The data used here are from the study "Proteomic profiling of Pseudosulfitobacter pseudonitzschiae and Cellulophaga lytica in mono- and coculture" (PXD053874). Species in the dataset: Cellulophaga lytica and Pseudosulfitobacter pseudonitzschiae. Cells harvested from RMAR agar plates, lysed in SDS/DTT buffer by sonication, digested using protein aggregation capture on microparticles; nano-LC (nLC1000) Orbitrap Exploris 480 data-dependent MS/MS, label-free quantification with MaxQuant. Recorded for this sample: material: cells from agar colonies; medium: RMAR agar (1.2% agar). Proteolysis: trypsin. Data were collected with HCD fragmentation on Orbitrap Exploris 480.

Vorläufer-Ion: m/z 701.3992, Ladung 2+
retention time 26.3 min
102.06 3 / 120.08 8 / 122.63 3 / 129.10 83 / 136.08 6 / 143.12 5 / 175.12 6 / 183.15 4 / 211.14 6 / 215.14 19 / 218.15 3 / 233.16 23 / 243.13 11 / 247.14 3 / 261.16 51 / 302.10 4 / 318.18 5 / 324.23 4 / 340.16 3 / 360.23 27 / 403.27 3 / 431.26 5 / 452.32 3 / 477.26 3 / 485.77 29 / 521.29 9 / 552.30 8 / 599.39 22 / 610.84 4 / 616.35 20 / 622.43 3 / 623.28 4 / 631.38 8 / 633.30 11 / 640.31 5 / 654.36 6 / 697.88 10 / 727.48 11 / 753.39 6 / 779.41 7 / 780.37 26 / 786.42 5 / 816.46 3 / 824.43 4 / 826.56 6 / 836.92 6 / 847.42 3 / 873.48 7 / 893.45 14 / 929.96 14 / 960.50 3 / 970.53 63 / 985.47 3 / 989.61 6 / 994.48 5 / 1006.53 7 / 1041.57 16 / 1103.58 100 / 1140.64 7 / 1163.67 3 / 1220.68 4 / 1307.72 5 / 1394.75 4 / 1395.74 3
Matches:
1. GIKPLIFGGSQER: 98%
Chemical formula: C63H104N18O18 | Theoretical neutral mass: 1400.7776 Da | Error: +4.5 ppm | Matched intensity: 29% | Cleavages seen: 7 of 12 | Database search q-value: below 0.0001 | Source protein: cysteine desulfurase (Celly_0024, F0RFB7) | Protein positions: 220-232 | Order not fixed by the main ion series: G1-I2, G8-E12
Peaks accounted for: imm. E 102.06, imm. F 120.08, a2 143.12, y1 175.12, internal IFG 318.18, internal PLI 324.23, internal IKPL 452.32, y10(2+) 552.30, y11(2+) 616.35, b6 622.43, y6 633.30, y7 780.37, y8 893.45, y9 1006.53, y10 1103.58
Further peaks fit a co-eluting peptide: LFVAPGNAGTAAIAK, 2+, precursor 700.90. Ions: y2 218.15, b2 261.16, b3 360.23, b4 431.26, y7 631.38, y10 873.48, y11 970.53, y12 1041.57, y13 1140.64